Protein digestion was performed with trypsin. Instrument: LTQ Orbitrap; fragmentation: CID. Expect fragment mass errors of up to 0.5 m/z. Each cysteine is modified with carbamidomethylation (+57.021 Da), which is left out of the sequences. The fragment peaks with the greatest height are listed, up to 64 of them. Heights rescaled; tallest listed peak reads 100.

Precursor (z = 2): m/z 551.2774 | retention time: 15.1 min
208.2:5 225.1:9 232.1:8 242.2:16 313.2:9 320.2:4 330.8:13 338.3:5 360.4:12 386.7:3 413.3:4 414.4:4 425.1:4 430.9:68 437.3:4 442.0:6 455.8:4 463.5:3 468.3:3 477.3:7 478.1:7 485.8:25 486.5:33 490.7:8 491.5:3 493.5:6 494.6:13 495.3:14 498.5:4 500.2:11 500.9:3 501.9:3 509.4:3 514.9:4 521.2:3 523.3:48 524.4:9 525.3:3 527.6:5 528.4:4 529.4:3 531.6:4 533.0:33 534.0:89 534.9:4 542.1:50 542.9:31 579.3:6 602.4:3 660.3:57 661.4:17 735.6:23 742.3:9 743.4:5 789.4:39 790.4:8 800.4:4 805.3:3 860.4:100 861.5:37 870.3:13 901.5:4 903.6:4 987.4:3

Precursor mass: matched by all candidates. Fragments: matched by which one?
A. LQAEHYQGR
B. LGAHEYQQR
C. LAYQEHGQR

(A)
Matches among the b and y ions: 15 for A, 4 for B and 4 for C.

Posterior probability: 0.99
Explained peaks:
225.1,b2-NH3
232.1,y2
242.2,b2
313.2,b3
330.8,y5²⁺
360.4,y3
430.9,y7²⁺
485.8,y8-H2O²⁺
494.6,y8²⁺
523.3,y4
524.4,y4 13C
542.1,p-H2O²⁺
579.3,b5
660.3,y5
661.4,y5 13C
742.3,b6
743.4,b6 13C
789.4,y6
790.4,y6 13C
860.4,y7
861.5,y7 13C